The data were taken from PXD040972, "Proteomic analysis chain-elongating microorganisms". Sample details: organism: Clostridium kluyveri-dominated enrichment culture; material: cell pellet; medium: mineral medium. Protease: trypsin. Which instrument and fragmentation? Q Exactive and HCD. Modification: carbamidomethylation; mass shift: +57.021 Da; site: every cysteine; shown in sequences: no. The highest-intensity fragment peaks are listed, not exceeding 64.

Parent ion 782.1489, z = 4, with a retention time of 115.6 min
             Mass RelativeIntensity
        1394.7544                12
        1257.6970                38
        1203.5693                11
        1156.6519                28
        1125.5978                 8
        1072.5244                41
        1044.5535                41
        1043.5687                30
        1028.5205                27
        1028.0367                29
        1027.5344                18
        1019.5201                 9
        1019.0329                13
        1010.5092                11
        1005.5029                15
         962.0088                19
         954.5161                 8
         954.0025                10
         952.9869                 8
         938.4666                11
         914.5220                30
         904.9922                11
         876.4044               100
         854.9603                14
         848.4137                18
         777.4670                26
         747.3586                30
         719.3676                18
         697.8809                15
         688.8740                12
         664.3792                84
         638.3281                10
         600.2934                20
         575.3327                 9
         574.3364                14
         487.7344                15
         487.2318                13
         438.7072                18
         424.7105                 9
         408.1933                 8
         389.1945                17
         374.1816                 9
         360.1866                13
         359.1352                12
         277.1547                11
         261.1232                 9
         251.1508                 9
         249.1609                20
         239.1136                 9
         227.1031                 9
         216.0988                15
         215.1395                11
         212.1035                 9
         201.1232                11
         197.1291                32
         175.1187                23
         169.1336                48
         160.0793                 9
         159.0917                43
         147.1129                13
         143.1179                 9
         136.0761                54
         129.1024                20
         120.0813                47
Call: MTRPNFEPVMNTAELHTIEHLGATFLR
Confidence in the match: 99%
Modified residues: none; Elemental formula: C138H217N39O40S2; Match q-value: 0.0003; Measured neutral mass: 3124.566 Da
Ion assignments: 175.1187 = y1; 664.3792 = y6; 777.4670 = y7; 914.5220 = y8; 1043.5687 = y9; 1156.6519 = y10; 1257.6970 = y11; 1394.7544 = y12; 697.8809 = y12^2+; 904.9922 = y16^2+; 962.0088 = y17^2+; 1027.5344 = y18^2+; 1125.5978 = y20^2+; 389.1945 = b3; 600.2934 = b5; 747.3586 = b6; 374.1816 = b6^2+; 876.4044 = b7; 438.7072 = b7^2+; 487.2318 = b8^2+; 1072.5244 = b9; 1203.5693 = b10; 688.8740 = y12-H2O^2+; 719.3676 = a6; 848.4137 = a7; 169.1336 = internal-PV-CO; 197.1291 = internal-PV; 212.1035 = internal-PN; 215.1395 = internal-TI; 216.0988 = internal-NT; 227.1031 = internal-EP; 239.1136 = internal-HT; 251.1508 = internal-LH; 120.0813 = imm F; 487.7344 = b8^2+ M+1; 1028.0367 = y18^2+ M+1